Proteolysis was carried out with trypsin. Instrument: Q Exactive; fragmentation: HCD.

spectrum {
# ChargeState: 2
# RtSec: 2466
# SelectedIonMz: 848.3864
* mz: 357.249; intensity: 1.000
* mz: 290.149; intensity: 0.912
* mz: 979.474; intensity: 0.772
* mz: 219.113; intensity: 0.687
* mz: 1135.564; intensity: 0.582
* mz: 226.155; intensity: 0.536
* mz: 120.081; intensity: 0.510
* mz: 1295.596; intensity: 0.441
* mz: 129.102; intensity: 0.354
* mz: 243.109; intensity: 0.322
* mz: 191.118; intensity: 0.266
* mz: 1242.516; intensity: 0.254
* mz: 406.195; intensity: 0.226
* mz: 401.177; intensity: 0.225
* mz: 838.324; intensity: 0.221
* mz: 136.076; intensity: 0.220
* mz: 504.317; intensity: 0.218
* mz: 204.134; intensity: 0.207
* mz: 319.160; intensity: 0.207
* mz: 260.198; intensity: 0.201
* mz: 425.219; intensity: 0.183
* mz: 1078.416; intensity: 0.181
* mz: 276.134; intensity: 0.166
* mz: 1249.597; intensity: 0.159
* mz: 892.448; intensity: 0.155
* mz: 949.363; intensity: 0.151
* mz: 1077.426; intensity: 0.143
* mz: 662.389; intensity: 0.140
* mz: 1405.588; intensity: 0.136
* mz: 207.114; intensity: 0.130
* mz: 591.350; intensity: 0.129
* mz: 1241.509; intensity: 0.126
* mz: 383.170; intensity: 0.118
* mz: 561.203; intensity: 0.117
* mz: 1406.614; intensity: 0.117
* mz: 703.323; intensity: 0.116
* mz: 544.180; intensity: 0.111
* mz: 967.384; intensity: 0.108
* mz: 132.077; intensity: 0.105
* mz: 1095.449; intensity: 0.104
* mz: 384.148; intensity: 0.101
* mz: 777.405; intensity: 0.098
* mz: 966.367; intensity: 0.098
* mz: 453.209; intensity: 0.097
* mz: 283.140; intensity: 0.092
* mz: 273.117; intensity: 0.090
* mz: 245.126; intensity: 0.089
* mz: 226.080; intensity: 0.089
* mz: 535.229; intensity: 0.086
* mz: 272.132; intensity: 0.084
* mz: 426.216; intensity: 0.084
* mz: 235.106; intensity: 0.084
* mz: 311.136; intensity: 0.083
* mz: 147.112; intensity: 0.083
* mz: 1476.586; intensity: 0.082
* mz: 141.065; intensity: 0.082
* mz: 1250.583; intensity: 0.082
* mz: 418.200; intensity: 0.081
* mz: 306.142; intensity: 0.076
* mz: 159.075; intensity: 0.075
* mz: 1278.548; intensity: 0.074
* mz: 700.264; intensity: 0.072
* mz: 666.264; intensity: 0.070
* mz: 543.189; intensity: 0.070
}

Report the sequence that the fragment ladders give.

Precursor m/z 848.3864 at 2+ works out to 1694.758 Da neutral mass.

The y ladder begins at 19.018 (water plus a proton) and is read from the C-terminus:
y2 260.198: +241.180 = perhaps K + L/I (order unknown)
y3 357.249: +97.051 = P
y4 504.317: +147.068 = F
y5 591.350: +87.033 = S
y6 662.389: +71.039 = A
y7 777.405: +115.016 = D
y8 892.448: +115.043 = D
y9 979.474: +87.026 = S
y ion 1135.564: +156.090 = perhaps R, or G + V (order unknown)
y ion 1295.596: +160.032 = C(+57.02)
Step from the final y ion to the whole peptide (MH+): 400.17 = a gap (residues unknown)

b ions: N-terminus first, starting mass one proton (1.007):
b2 159.075: +158.068 = perhaps A + S, or G + T (order unknown)
b3 273.117: +114.042 = N
b4 401.177: +128.060 = Q
b5 561.203: +160.026 = C(+57.02)

These steps get as far as [gap 158.068]NQC[Carbamidomethyl][gap 156.090]SDDASFP[gap 241.180], leaving the gaps open.

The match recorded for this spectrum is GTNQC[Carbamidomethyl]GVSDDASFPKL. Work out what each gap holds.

The gap of 158.068 is GT, calculated 158.069.
The gap of 156.090 is GV, calculated 156.090.
The gap of 241.180 is KL, calculated 241.179.
Its calculated mass is 1694.757 Da, and the precursor gives 1694.758.

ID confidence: confident
Interpreted peaks: 120.081 (imm. F) | 141.065 (b2-H2O) | 159.075 (b2) | 207.114 (int SF-CO) | 226.155 (int PK) | 235.106 (int SF) | 243.109 (int NQ) | 245.126 (a3) | 260.198 (y2) | 273.117 (b3) | 306.142 (int ASF) | 357.249 (y3) | 383.170 (b4-H2O) | 384.148 (b4-NH3) | 401.177 (b4) | 504.317 (y4) | 543.189 (b5-H2O) | 544.180 (b5-NH3) | 561.203 (b5) | 591.350 (y5) | 662.389 (y6) | 700.264 (b7-NH3) | 703.323 (y13-H2O^2) | 777.405 (y7) | 892.448 (y8) | 979.474 (y9) | 1135.564 (y11) | 1278.548 (y12-NH3) | 1295.596 (y12) | 1406.614 (y13-NH3)